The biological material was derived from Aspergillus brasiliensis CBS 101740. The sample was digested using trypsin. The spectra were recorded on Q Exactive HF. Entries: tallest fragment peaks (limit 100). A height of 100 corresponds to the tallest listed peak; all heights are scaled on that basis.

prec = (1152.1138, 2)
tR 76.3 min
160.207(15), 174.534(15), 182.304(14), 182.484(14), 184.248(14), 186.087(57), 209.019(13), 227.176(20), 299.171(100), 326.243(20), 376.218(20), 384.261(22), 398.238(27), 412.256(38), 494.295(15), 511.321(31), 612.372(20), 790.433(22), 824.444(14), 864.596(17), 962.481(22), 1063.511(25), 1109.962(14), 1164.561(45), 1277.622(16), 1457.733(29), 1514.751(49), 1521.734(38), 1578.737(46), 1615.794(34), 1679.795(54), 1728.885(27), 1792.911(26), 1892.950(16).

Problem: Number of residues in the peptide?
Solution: 23 residues long.

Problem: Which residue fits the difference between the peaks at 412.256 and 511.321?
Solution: It works out to 99.065, which fits valine (V) (residue mass 99.068).

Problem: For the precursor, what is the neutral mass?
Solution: 2302.213 Da, the result of (m/z minus 1.00728) times 2.

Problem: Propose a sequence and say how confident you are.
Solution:
1. GQLIVLTGPM[Oxidation]LTTGDELATAASK	0.99

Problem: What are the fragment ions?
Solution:
- b_3, 299.171
- b_2, 186.087
- y_17, 1679.795
- y_16, 1578.737
- y_12, 1164.561
- y_15, 1521.734
- b_4, 412.256
- b_5, 511.321
- y_18-CH4SO, 1728.885
- y_18, 1792.911
- y_11, 1063.511
- y_10, 962.481
- y_8, 790.433
- a_4, 384.261
- y_4, 376.218
- LIV internal, 326.243
- LI internal, 227.176
- b_5-NH3, 494.295

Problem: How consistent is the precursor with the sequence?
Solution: Calc. m/z 1152.1118, error +1.8 ppm.

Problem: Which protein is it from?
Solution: NmrA-like domain-containing protein (ASPBRDRAFT_208055, A0A1L9UF33), residues 218 to 240.

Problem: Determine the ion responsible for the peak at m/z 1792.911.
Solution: Ion: y_18. m/z: 1792.911. Corresponds to the last 18 residues (LTGPMLTTGDELATAASK), charge 1+.

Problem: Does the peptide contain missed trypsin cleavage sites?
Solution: It has none.